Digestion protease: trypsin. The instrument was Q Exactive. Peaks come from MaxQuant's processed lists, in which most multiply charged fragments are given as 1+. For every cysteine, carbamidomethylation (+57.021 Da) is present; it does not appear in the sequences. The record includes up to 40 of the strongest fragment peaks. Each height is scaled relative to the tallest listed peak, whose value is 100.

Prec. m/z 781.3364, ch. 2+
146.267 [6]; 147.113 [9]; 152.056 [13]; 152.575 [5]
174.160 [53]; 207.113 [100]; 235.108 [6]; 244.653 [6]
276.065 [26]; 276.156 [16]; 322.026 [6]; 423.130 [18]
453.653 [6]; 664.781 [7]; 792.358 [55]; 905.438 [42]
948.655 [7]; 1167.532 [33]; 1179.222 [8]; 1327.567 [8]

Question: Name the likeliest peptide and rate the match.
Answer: SFCDFICDQIEK
Conf.: firm

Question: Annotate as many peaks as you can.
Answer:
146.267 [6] ?; 147.113 [9] y1; 152.056 [13] ?; 152.575 [5] ?
174.160 [53] ?; 207.113 [100] a2; 235.108 [6] b2; 244.653 [6] ?
276.065 [26] int(CD); 276.156 [16] y2; 322.026 [6] ?; 423.130 [18] int(FCD)
453.653 [6] ?; 664.781 [7] ?; 792.358 [55] y6; 905.438 [42] y7
948.655 [7] ?; 1167.532 [33] y9; 1179.222 [8] ?; 1327.567 [8] y10

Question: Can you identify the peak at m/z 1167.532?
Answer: What appears at m/z 1167.532 is y9, namely the last 9 residues (DFICDQIEK), charge 1+.

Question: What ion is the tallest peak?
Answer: m/z 207.113 is a2: the first 2 residues (SF), charge 1+, minus CO.

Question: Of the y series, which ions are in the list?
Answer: y1, y2, y6, y7, y9 and y10.

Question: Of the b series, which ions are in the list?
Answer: b2.